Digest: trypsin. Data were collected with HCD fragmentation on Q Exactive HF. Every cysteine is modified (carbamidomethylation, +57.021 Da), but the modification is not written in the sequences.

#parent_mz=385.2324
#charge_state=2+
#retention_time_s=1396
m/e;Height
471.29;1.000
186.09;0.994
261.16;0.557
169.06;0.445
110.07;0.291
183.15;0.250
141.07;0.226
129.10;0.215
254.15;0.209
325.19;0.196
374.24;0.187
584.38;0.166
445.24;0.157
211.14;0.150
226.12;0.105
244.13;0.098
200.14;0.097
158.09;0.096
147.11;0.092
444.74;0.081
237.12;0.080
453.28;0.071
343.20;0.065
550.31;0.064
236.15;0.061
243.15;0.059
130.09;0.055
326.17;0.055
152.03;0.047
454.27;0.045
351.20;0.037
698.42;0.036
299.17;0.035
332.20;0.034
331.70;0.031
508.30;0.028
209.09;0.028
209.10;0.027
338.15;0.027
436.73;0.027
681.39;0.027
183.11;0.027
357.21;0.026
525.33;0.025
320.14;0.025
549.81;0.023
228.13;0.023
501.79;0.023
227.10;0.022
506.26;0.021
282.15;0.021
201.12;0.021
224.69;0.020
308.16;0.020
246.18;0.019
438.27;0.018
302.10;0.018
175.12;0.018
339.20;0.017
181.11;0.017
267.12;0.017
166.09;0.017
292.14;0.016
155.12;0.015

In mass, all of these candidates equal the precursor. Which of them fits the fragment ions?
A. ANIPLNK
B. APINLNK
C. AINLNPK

A, that is, ANIPLNK. Matched fragment ions of the b and y series: 9 for A, 4 for B and 5 for C.

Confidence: 99%
Assignments:
129.10 → y(1)-18
130.09 → y(1)-17
147.11 → y(1)
158.09 → a(2)
169.06 → b(2)-17
183.15 → int(IP-28)
186.09 → b(2)
200.14 → int(NI-28)
211.14 → int(IP)
228.13 → int(NI)
236.15 → y(4)^2+
243.15 → y(2)-18
244.13 → y(2)-17
261.16 → y(2)
282.15 → b(3)-17
299.17 → b(3)
325.19 → int(NIP)
357.21 → y(3)-17
374.24 → y(3)
438.27 → int(NIPL)
453.28 → y(4)-18
454.27 → y(4)-17
471.29 → y(4)
584.38 → y(5)
681.39 → y(6)-17
698.42 → y(6)